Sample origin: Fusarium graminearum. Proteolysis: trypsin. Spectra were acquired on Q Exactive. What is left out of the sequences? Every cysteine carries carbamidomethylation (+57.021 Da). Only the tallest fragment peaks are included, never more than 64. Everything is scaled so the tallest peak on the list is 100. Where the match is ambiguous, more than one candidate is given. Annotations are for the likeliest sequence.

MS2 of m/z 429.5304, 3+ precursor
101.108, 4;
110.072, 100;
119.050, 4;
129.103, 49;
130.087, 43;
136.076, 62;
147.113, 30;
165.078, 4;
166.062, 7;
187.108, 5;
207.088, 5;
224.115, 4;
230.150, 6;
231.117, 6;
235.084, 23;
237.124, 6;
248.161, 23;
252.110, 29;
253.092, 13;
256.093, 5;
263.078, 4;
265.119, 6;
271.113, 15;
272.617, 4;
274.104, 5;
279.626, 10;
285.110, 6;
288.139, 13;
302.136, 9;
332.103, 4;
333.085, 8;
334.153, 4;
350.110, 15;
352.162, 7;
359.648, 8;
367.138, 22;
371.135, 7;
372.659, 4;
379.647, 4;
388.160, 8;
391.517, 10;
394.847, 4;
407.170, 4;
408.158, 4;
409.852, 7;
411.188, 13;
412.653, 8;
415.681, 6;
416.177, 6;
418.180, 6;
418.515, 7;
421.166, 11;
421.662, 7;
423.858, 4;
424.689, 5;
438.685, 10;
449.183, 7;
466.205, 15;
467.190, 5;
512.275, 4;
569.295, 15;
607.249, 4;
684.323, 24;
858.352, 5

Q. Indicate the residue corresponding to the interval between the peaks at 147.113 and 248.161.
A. Difference 101.048, in line with threonine (T) (residue mass 101.048).

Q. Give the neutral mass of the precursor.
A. Subtract 1.00728 from the m/z and multiply the result by 3: 1285.569 Da.

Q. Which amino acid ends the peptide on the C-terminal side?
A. Residue: lysine (K).

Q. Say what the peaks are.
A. Imm-H (110.072), Imm-Y (136.076), y1-H2O (129.103), y1-NH3 (130.087), y1 (147.113), b2 (252.110), y6 (684.323), b2-NH3 (235.084), y2 (248.161), b3 (367.138), b4 (466.205), b3-NH3 (350.110), y5 (569.295), internal HD (253.092), y10+++ (391.517), b8++ (438.685), b5++ (302.136), b7++ (388.160), b6++ (359.648), b4-NH3 (449.183), internal HDV (352.162), y2-H2O (230.150), internal TY (265.119), internal TY-CO (237.124), internal DVHD (467.190), b8-H2O (858.352), internal DGT (274.104), internal DGT-H2O (256.093), y6-NH3++ (334.153), b7-NH3++ (379.647), y4 (512.275), p-NH3+++ (423.858), Imm-K (101.108), a2 (224.115)

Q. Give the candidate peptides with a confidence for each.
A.
1. NHDVHDGTYTK, 99%